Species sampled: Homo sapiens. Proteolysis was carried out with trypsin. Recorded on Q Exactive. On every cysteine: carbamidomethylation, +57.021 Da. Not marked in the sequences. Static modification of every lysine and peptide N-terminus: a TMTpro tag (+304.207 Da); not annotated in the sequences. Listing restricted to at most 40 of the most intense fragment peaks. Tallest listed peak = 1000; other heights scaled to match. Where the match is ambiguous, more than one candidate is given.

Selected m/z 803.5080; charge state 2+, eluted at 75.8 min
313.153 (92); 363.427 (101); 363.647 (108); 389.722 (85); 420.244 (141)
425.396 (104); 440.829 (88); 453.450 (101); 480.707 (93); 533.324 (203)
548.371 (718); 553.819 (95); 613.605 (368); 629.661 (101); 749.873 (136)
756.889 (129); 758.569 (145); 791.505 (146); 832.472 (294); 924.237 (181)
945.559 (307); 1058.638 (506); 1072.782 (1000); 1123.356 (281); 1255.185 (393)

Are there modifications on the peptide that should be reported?
Modifications to report: none.

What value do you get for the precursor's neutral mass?
In daltons, 1605.001, from (m/z − 1.00728) × 2.

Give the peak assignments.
[(548.371, "y2 +PK"), (420.244, "b1 +D"), (533.324, "b2 +I"), (832.472, "b5 +LAD"), (945.559, "b6 +L"), (1058.638, "b7 +I")]

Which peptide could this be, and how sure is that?
  DILADLIPK 98%